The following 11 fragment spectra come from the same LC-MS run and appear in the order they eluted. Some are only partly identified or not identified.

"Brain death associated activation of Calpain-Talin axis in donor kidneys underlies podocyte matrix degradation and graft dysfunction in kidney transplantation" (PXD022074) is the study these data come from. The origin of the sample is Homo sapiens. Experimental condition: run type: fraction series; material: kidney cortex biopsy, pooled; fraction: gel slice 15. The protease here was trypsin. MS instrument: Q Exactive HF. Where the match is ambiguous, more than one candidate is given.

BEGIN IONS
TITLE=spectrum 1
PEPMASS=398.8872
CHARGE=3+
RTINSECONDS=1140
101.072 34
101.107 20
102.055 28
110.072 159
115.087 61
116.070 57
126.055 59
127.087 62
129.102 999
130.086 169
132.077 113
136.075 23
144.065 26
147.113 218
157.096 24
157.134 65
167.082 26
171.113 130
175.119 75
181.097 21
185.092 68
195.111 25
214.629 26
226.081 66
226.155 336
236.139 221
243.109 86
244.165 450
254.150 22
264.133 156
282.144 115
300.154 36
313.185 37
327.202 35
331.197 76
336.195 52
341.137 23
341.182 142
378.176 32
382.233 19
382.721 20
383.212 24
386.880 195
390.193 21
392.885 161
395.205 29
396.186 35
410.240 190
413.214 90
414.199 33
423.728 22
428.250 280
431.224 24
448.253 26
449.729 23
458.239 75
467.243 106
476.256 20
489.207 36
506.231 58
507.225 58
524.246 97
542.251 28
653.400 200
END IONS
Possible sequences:
  (ac)-EKNQPKPSPK (confidence 85%)
  other (confidence 15%)
Monoisotopic mass: 1193.6404 Da
Explained peaks:
* 101.072 = Q immonium
* 101.107 = K immonium
* 102.055 = E immonium
* 129.102 = y1-H2O
* 130.086 = y1-NH3
* 144.065 = a1
* 147.113 = y1
* 157.096 = y3-H2O++
* 214.629 = y4++
* 226.155 = y2-H2O
* 244.165 = y2
* 282.144 = b2-H2O
* 300.154 = b2
* 313.185 = y3-H2O
* 327.202 = y6++
* 331.197 = y3
* 382.721 = y7-NH3++
* 392.885 = precursor-H2O+++
* 396.186 = b3-H2O
* 410.240 = y4-H2O
* 414.199 = b3
* 423.728 = b7-H2O++
* 428.250 = y4
* 448.253 = y8++
* 467.243 = b8-H2O++
* 524.246 = b4-H2O
* 542.251 = b4
* 653.400 = y6

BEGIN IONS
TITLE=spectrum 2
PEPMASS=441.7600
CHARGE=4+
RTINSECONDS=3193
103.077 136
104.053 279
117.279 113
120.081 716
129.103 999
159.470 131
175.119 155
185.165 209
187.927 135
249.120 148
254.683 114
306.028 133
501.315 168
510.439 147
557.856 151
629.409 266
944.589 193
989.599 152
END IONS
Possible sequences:
  MFEKLGITTIKVNIR with an M+1 precursor (confidence 90%)
Monoisotopic mass: 1762.0175 Da
Explained peaks:
* 104.053 = M immonium
* 120.081 = F immonium
* 175.119 = y1
* 501.315 = y4
* 557.856 = y10++
* 629.409 = y5
* 944.589 = y8

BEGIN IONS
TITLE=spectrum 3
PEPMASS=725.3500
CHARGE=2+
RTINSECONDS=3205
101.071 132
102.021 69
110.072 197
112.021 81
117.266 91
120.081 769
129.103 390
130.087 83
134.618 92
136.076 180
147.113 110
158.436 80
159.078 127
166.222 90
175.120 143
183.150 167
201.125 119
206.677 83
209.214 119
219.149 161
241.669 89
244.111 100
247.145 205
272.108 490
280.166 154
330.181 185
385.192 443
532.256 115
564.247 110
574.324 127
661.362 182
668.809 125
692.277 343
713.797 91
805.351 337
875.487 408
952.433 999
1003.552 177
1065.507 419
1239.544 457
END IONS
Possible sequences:
  LPC(pam)IFIC(cam)ENNR (confidence 90%)
Monoisotopic mass: 1448.6904 Da
Explained peaks:
* 120.081 = F immonium
* 175.120 = y1
* 183.150 = a2
* 244.111 = internal PC(pam)-CO
* 272.108 = internal PC(pam)
* 385.192 = b3
* 532.256 = y4
* 668.809 = y10++
* 692.277 = y5
* 805.351 = y6
* 952.433 = y7
* 1065.507 = y8
* 1239.544 = y9

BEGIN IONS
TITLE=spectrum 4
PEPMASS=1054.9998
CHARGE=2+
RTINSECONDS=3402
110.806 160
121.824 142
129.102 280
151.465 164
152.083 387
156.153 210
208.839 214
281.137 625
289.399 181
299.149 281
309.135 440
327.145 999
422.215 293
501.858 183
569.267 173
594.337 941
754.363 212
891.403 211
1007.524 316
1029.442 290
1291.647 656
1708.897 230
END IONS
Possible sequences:
  (ac)-HFIEQGINVC(cam)LC(cam)QSYAK (confidence 35%)
  other (confidence 65%)
Explained peaks:
* 129.102 = y1-H2O
* 152.083 = a1
* 299.149 = a2
* 309.135 = b2-H2O
* 327.145 = b2
* 422.215 = b3-H2O
* 569.267 = b4
* 754.363 = b6
* 1029.442 = y8

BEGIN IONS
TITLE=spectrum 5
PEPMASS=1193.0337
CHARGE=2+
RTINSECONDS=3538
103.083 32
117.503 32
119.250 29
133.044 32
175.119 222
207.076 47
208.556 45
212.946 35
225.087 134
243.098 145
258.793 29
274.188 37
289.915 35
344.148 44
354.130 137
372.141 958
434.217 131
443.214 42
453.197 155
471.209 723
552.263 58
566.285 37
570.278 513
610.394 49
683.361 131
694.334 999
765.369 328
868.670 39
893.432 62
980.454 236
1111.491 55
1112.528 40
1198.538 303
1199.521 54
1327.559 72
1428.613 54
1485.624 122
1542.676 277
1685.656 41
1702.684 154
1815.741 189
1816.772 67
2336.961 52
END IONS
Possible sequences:
  (ac)-EAEVVLC(cam)GGTESMSQAPYC(cam)VR (confidence 85%)
  other (confidence 15%)
Monoisotopic mass: 2384.0447 Da
Explained peaks:
* 133.044 = C(cam) immonium
* 175.119 = y1
* 225.087 = b2-H2O
* 243.098 = b2
* 274.188 = y2
* 344.148 = a3
* 354.130 = b3-H2O
* 372.141 = b3
* 434.217 = y3
* 443.214 = a4
* 453.197 = b4-H2O
* 471.209 = b4
* 552.263 = b5-H2O
* 570.278 = b5
* 683.361 = b6
* 694.334 = y5
* 765.369 = y6
* 893.432 = y7
* 980.454 = y8
* 1111.491 = y9
* 1198.538 = y10
* 1327.559 = y11
* 1428.613 = y12
* 1485.624 = y13
* 1542.676 = y14
* 1685.656 = y15-NH3
* 1702.684 = y15

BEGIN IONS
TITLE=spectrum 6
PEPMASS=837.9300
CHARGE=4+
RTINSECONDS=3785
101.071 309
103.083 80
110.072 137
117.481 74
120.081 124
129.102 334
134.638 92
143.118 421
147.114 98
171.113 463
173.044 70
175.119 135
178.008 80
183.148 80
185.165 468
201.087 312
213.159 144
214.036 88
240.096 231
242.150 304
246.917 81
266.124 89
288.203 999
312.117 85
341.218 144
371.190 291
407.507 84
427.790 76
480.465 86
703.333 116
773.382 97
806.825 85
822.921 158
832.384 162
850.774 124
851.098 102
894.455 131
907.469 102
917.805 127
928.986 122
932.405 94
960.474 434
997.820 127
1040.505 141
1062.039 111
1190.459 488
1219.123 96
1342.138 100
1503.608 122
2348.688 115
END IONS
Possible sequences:
  VLQQEAEIDSIHQLVVGATENIKEGNEDIR with an M+1 precursor (confidence 65%)
  VLQQEAEIDSIHQ(deam)LVVGATENIKEGNEDIR (confidence 15%)
  VLQQ(deam)EAEIDSIHQLVVGATENIKEGNEDIR (confidence 10%)
  other (confidence 10%)
Explained peaks for the leading candidate:
* 101.071 = Q immonium
* 110.072 = H immonium
* 175.119 = y1
* 185.165 = a2
* 213.159 = b2
* 288.203 = y2
* 341.218 = b3
* 703.333 = y6
* 773.382 = y14++
* 822.921 = y15++
* 832.384 = y7
* 850.774 = y23+++
* 894.455 = b8-NH3
* 928.986 = y17++
* 960.474 = y8
* 1219.123 = y22++

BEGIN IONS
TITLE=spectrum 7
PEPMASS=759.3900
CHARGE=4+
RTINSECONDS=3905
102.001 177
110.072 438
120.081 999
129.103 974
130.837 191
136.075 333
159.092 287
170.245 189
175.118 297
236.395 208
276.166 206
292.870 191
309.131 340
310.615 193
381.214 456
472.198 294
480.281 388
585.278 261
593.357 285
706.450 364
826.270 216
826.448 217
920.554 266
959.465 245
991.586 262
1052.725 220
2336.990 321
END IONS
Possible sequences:
  GNHYILNGNKFWITN(deam)GPDADVLIVYAK with an M+1 precursor (confidence 40%)
  GNHYILN(deam)GNKFWITNGPDADVLIVYAK with an M+1 precursor (confidence 40%)
  GNHYILNGN(deam)KFWITNGPDADVLIVYAK with an M+1 precursor (confidence 5%)
  other (confidence 15%)
Explained peaks for the leading candidate:
* 110.072 = H immonium
* 120.081 = F immonium
* 129.103 = y1-H2O
* 136.075 = Y immonium
* 159.092 = W immonium
* 309.131 = b3
* 381.214 = y3
* 472.198 = b4
* 480.281 = y4
* 585.278 = b5
* 706.450 = y6
* 920.554 = y8
* 991.586 = y9

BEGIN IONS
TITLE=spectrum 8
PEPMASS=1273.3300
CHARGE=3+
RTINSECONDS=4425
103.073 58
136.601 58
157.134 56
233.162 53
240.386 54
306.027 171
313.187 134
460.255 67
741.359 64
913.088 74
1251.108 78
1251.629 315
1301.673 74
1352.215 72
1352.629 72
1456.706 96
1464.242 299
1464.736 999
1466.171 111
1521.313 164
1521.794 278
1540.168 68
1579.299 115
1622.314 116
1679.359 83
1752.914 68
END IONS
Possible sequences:
  SSYEDSSLPSINALLQAEVLSRQITSPVSGINGDIR with an M+1 precursor (confidence 35%)
  SSYEDSSLPSINALLQAEVLSRQITSPVSGIN(deam)GDIR (confidence 25%)
  other (confidence 40%)
The extra dalton could be deamidation or an isotope peak.
Explained peaks for the leading candidate:
* 460.255 = y4
* 1301.673 = b24++
* 1352.215 = b25++
* 1622.314 = b31++
* 1679.359 = b32++

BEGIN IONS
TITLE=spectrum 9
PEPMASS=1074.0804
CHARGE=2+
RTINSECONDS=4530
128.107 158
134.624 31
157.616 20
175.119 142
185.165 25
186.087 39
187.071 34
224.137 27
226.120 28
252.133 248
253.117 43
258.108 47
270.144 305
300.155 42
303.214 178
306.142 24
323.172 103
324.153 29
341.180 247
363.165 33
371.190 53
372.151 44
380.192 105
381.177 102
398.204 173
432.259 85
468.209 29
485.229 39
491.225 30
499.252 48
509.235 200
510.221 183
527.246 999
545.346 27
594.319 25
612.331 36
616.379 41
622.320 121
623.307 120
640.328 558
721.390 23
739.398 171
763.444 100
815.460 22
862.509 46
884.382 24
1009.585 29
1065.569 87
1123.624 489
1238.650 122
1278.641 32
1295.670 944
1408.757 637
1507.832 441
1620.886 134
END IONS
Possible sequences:
  (ac)-LNAGEIVIGDGGFVFALEKR (confidence 30%)
  other (confidence 70%)
Explained peaks:
* 128.107 = a1
* 175.119 = y1
* 186.087 = internal NA
* 187.071 = internal GE
* 252.133 = b2-H2O
* 253.117 = b2-NH3
* 258.108 = internal AGE
* 270.144 = b2
* 300.155 = internal GEI
* 303.214 = y2
* 323.172 = b3-H2O
* 324.153 = b3-NH3
* 341.180 = b3
* 371.190 = internal AGEI
* 372.151 = internal NAGE
* 380.192 = b4-H2O
* 381.177 = b4-NH3
* 398.204 = b4
* 432.259 = y3
* 499.252 = a5
* 509.235 = b5-H2O
* 510.221 = b5-NH3
* 527.246 = b5
* 545.346 = y4
* 612.331 = a6
* 616.379 = y5
* 622.320 = b6-H2O
* 623.307 = b6-NH3
* 640.328 = b6
* 721.390 = b7-H2O
* 739.398 = b7
* 763.444 = y6
* 862.509 = y7
* 1009.585 = y8
* 1065.569 = precursor-NH3++
* 1123.624 = y10
* 1238.650 = y11
* 1278.641 = y12-NH3
* 1295.670 = y12
* 1408.757 = y13
* 1507.832 = y14

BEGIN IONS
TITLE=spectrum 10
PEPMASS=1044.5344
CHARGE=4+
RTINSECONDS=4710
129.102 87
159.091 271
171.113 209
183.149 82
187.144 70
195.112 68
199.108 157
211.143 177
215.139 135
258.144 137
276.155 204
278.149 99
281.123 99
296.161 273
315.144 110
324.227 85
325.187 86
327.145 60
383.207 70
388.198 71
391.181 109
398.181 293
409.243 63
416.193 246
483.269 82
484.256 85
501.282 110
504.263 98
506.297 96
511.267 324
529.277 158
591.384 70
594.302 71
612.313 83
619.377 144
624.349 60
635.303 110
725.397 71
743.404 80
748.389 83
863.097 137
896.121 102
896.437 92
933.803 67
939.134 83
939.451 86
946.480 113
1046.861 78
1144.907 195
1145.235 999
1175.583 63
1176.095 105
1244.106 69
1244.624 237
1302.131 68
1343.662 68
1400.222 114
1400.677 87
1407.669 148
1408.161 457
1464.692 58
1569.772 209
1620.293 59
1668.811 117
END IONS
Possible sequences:
  AGWTIITPPTPIIPDDHPLWMSSK(ac)WLSMNVLMLDEK (confidence 30%)
  other (confidence 70%)
Explained peaks:
* 129.102 = y1-H2O
* 159.091 = W immonium
* 258.144 = y2-H2O
* 276.155 = y2
* 278.149 = internal TPP-H2O
* 296.161 = internal TPP
* 315.144 = b3
* 324.227 = internal PII
* 388.198 = a4
* 391.181 = y3
* 398.181 = b4-H2O
* 409.243 = internal ITPP
* 416.193 = b4
* 501.282 = a5
* 504.263 = y4
* 506.297 = internal PPTPI
* 511.267 = b5-H2O
* 529.277 = b5
* 619.377 = internal PPTPII
* 624.349 = b6-H2O
* 635.303 = y5
* 725.397 = b7-H2O
* 743.404 = b7
* 748.389 = y6
* 1144.907 = y29+++
* 1175.583 = y19++
* 1244.106 = y20++
* 1343.662 = b35+++
* 1407.669 = y23++
* 1408.161 = y23++ iso1

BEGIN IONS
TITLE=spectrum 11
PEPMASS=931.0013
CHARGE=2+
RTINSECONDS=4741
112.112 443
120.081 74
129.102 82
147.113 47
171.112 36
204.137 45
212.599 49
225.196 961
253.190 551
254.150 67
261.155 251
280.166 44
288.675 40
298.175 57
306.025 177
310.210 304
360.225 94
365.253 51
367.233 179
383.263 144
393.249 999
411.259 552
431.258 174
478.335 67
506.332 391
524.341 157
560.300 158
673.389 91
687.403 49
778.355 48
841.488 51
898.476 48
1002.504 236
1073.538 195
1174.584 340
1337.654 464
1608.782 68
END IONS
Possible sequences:
  (+26)-LLGTIYTAAEEIEAVGGK (confidence 90%)
Monoisotopic mass: 1859.9880 Da
Explained peaks:
* 112.112 = a1
* 129.102 = y1-H2O
* 147.113 = y1
* 171.112 = internal LG
* 204.137 = y2
* 225.196 = a2
* 253.190 = b2
* 261.155 = y3
* 310.210 = b3
* 360.225 = y4
* 383.263 = a4
* 393.249 = b4-H2O
* 411.259 = b4
* 431.258 = y5
* 506.332 = b5-H2O
* 524.341 = b5
* 560.300 = y6
* 673.389 = y7
* 687.403 = b6
* 841.488 = b8-H2O
* 1002.504 = y10
* 1073.538 = y11
* 1174.584 = y12
* 1337.654 = y13
* 1608.782 = y16